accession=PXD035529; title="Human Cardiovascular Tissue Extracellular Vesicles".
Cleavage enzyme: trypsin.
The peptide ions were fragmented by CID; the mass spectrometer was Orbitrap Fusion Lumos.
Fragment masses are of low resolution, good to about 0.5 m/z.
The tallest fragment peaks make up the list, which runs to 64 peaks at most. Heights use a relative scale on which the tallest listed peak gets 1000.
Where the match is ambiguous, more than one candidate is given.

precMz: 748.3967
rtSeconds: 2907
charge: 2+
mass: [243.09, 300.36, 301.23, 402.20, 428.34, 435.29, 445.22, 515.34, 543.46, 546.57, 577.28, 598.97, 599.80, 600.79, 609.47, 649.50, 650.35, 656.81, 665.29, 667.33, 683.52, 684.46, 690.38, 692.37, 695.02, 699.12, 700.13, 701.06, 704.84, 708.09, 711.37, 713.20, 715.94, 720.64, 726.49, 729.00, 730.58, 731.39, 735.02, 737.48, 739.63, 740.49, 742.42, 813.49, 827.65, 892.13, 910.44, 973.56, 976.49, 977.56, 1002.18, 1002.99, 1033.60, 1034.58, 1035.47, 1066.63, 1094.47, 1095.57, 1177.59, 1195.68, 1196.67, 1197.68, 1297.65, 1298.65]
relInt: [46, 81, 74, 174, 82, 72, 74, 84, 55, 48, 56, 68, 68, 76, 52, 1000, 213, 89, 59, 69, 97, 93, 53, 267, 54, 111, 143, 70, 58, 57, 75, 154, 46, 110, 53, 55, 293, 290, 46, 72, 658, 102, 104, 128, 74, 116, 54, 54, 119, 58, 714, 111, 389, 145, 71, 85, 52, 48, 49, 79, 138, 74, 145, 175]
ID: VVTYGM(diox)ANLLTGPK
Chance of being right: 0.90
Elemental formula: C66H110N16O21S
Precursor error: +2.4 ppm
Explained intensity: 46%
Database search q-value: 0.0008
From protein: Synaptic vesicle membrane protein VAT-1 homolog (VAT1, Q99536)
Protein positions: 282-295
Taxon: Homo sapiens
Peak identities: 301.23 y3; 402.20 y4; 515.34 y5; 742.42 y7; 813.49 y8; 976.49 y9; 1033.60 y10; 1196.67 y11; 598.97 y11++; 1297.65 y12; 649.50 y12++; 699.12 y13++; 300.36 b3; 1094.47 b10; 1195.68 b11; 445.22 b4-H2O; 665.29 b6-H2O; 1177.59 b11-H2O; 435.29 a4; 739.63 parent-H2O++; 977.56 y9 isotope; 1034.58 y10 isotope; 1197.68 y11 isotope